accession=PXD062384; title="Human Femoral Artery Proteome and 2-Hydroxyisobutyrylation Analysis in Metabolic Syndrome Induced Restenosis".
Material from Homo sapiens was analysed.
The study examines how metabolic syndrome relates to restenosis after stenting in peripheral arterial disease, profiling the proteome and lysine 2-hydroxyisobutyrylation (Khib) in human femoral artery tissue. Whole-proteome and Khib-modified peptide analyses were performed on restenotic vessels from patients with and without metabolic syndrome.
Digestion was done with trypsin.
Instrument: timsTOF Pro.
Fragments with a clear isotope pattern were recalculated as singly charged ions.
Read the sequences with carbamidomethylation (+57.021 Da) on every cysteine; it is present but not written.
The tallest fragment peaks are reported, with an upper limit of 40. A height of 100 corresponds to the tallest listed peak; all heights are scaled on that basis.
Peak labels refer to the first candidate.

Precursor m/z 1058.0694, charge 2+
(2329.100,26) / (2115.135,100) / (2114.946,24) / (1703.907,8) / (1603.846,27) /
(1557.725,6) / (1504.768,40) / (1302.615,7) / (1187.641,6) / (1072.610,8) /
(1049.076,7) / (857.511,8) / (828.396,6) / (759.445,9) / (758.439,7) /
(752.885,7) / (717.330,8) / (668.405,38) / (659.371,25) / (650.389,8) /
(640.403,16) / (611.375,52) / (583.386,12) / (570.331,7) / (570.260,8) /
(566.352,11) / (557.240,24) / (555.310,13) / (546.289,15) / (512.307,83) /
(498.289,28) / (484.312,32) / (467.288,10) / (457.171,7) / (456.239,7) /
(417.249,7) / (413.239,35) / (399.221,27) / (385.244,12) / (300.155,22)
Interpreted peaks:
| m/z | ion |
|---|---|
| 417.249 | y3 +ELR |
| 546.289 | y4 +E |
| 659.371 | y5 +L |
| 758.439 | y6 +V |
| 857.511 | y7 +V |
| 1072.610 | y9 +NT |
| 1187.641 | y10 +D |
| 1504.768 | y13 +GPY |
| 752.885 | y13++ |
| 1603.846 | y14 +V |
| 300.155 | b3 +LGE |
| 413.239 | b4 +L |
| 512.307 | b5 +V |
| 611.375 | b6 +V |
| 668.405 | b7 +G |
| 650.389 | b7-H2O |
| 385.244 | a4 |
| 484.312 | a5 |
| 583.386 | a6 |
| 640.403 | a7 |
| 1049.076 | parent-H2O++ |
| 2115.135 | parent |
| 399.221 | internal GELV |
Sequence: LGELVVGPYDNTVVLEELR - firm, 99%
Modified residues: none; Calculated mass: 2114.1259 Da; Source protein: Collagen alpha-1(XII) chain (COL12A1, Q99715); Position in protein: 1130-1148; Stretches of unproven order: L1-E3, P8-Y9, N11-T12, E17-R19